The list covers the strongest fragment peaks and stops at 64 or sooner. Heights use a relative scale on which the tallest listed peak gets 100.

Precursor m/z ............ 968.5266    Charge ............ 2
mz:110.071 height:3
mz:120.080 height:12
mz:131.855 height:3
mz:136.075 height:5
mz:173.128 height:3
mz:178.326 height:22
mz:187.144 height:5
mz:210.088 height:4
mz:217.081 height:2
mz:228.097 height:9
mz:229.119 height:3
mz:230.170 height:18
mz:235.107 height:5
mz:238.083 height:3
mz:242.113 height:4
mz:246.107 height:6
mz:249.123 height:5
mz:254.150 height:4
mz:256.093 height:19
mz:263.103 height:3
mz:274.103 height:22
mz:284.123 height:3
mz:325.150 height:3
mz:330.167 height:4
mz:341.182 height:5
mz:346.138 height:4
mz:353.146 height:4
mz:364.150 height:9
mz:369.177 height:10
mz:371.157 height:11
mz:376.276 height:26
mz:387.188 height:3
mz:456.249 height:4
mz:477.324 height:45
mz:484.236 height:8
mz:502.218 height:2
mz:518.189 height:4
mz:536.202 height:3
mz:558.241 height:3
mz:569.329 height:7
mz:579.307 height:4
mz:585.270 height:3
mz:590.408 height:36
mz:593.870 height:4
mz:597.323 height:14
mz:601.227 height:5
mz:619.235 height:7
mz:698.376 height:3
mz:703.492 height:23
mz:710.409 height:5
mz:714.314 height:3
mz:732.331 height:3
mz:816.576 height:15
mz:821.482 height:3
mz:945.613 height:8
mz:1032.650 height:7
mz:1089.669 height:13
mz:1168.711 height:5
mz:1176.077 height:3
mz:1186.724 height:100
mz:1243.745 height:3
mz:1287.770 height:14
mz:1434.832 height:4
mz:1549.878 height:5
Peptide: DGTIDFTPGSELLITK[TMT6plex] (secure, 99%)
Modified residues: a TMT 6/10/11-plex tag on K16
Chemical formula: C84[13C]4H143N18[15N]O29
Monoisotopic mass: 1935.0404 Da
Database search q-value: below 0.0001
Protein's organism: Homo sapiens
Observed mass: 1935.039 Da
Residues whose order the peaks leave open: D1-T3
Fragment ions: {"y1": 376.276, "y2": 477.324, "y3": 590.408, "y4": 703.492, "y5": 816.576, "y6": 945.613, "y7": 1032.650, "y8": 1089.669, "y9": 1186.724, "y9++": 593.870, "y10": 1287.770, "y11": 1434.832, "y12": 1549.878, "b3": 274.103, "b4": 387.188, "b5": 502.218, "y9-H2O": 1168.711, "b3-H2O": 256.093, "b4-H2O": 369.177, "a3": 246.107, "internal SE": 217.081, "internal ID": 229.119, "internal DF-CO": 235.107, "internal PGS": 242.113, "internal FT": 249.123, "internal DF": 263.103, "internal TID": 330.167, "internal DFT-H2O": 346.138, "internal DFT": 364.150, "internal PGSE": 371.157, "internal PGSELL": 597.323, "imm. F": 120.080, "intact tag": 230.170}

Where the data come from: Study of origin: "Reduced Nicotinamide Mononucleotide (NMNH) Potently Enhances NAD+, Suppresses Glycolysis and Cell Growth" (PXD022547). The material is from Homo sapiens. The sample: material: cultured cells. Digestion was done with trypsin. Instrument = Orbitrap Fusion Lumos; fragmentation = HCD.